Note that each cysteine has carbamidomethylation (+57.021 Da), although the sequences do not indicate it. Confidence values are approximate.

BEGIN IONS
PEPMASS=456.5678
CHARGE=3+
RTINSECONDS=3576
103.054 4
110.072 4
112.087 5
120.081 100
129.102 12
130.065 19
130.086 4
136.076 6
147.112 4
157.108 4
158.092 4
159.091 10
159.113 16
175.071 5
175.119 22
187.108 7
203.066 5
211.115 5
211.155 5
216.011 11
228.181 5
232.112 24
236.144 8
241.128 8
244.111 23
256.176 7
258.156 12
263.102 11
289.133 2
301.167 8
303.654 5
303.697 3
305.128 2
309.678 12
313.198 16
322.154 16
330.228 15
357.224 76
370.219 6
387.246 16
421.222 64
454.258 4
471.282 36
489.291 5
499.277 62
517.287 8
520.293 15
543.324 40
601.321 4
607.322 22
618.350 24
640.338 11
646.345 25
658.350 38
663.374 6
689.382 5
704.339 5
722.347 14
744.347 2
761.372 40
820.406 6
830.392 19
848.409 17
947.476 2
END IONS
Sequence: RVGWFDSVVM[+15.9949]R
Match confidence: firm
Modified residues: oxidation on M10
Formula: C61H94N18O16S
Theoretical neutral mass: 1366.6816 Da
Explained intensity: 76%
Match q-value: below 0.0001
From protein: Adenylosuccinate synthetase (purA, Q8DW14)
Precursor neutral mass: 1366.682 Da
Stretches of unproven order: R1-V2
Fragment ions: Imm-R-NH3 at 112.087, b2-NH3^2 at 120.081, y1-H2O at 157.108, y1-NH3 at 158.092, Imm-W at 159.091, int(SV-CO) at 159.113, int(DS-CO) at 175.071, y1 at 175.119, int(SV) at 187.108, int(DS) at 203.066, y3^2 at 211.115, a2 at 228.181, b2 at 256.176, y2-CH4SO at 258.156, int(FD) at 263.102, y2-NH3 at 305.128, b3 at 313.198, y2 at 322.154, y3-CH4SO at 357.224, y3 at 421.222, a4 at 471.282, b4 at 499.277, y4 at 520.293, y5-CH4SO at 543.324, y5 at 607.322, a5 at 618.350, b5 at 646.345, y6-CH4SO at 658.350, y6-H2O at 704.339, y6 at 722.347, b6-NH3 at 744.347, b6 at 761.372, a7 at 820.406, b7-H2O at 830.392, b7 at 848.409, b8 at 947.476

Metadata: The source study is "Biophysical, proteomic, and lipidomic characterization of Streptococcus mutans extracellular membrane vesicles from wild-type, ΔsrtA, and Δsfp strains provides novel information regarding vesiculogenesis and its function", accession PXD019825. In terms of species, the sample is from Streptococcus mutans serotype C. Conditions of this sample: material: cytoplasmic membrane; medium: Terleckyj defined medium; genotype: wild type. Proteolysis: trypsin. The measurements were made on Q Exactive HF.